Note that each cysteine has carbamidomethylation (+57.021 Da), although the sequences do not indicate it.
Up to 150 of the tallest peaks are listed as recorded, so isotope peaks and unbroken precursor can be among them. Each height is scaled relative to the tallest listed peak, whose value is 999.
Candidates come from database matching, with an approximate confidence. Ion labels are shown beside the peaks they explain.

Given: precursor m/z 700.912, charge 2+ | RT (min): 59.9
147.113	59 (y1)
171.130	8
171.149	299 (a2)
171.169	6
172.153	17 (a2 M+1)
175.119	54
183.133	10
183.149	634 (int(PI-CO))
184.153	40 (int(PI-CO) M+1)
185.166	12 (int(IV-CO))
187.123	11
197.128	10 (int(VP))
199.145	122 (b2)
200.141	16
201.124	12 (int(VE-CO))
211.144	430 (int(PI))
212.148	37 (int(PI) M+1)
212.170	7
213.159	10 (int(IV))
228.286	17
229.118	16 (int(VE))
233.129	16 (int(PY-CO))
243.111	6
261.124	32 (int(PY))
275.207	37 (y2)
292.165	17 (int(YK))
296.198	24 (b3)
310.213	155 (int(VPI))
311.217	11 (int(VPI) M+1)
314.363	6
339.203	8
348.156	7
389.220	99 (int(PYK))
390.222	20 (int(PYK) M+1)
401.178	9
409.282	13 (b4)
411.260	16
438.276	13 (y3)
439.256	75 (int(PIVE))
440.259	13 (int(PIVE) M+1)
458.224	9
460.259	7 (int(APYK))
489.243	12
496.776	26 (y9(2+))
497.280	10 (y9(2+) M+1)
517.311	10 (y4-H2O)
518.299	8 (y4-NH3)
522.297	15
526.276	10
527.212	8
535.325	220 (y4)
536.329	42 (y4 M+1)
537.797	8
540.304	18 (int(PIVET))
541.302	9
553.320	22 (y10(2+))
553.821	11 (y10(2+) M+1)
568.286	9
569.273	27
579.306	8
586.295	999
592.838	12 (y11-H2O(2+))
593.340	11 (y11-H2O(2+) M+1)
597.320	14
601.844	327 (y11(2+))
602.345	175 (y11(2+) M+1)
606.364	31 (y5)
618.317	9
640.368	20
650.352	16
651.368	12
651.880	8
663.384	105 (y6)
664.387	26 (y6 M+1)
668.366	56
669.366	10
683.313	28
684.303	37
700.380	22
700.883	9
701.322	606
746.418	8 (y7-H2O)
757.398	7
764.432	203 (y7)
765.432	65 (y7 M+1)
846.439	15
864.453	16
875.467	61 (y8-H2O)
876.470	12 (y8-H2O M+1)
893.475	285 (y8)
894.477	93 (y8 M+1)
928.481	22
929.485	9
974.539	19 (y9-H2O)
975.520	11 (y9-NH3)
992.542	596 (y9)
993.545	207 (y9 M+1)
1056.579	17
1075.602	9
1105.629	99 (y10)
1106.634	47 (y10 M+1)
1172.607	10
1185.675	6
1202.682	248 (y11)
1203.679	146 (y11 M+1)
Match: VVPIVETGAPYKK (secure, 99%)
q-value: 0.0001
From protein: SHSP domain-containing protein (A0A8R2LV58)
Residues: 165-177
Observed mass: 1399.809 Da
Order taken from the database: none

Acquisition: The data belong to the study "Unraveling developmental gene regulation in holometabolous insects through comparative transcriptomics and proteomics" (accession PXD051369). Taxonomy: Bombyx mori. Recorded for this sample: material: whole animal; time: egg, freshly laid (white); stage: egg. Cleavage enzyme: trypsin. Fragmentation: HCD; instrument: Orbitrap Exploris 480.